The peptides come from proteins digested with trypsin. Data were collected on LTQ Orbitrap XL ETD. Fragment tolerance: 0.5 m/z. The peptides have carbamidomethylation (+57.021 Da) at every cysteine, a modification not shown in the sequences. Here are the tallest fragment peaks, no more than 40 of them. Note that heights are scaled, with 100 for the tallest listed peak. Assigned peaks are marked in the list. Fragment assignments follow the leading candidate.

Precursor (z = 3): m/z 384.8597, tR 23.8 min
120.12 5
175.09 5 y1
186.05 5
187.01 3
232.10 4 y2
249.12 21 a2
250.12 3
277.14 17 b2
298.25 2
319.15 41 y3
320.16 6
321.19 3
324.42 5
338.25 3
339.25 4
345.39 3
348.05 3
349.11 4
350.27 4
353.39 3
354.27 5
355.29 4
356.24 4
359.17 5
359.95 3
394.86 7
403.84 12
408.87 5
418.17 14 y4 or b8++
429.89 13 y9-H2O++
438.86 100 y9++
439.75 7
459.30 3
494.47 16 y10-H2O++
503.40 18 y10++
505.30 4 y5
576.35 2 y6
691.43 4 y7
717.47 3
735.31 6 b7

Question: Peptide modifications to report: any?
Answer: Nope.

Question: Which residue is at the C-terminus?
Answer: That is arginine (R).

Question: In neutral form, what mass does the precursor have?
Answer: Using (m/z − 1.00728) × 3, the mass is 1151.557 Da.

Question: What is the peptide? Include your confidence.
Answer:
  FEGKDASVSGR - confident

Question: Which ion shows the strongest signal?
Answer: At m/z 438.86: y9++, corresponding to the last 9 residues (GKDASVSGR), charge 2+.

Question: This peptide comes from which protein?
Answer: Methyltransferase (SMT1, D9I8N9), residues 37 to 47 (shared; other genes: 19).

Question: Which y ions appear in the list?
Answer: y1, y2, y3, y5, y6, y7, y9 and y10.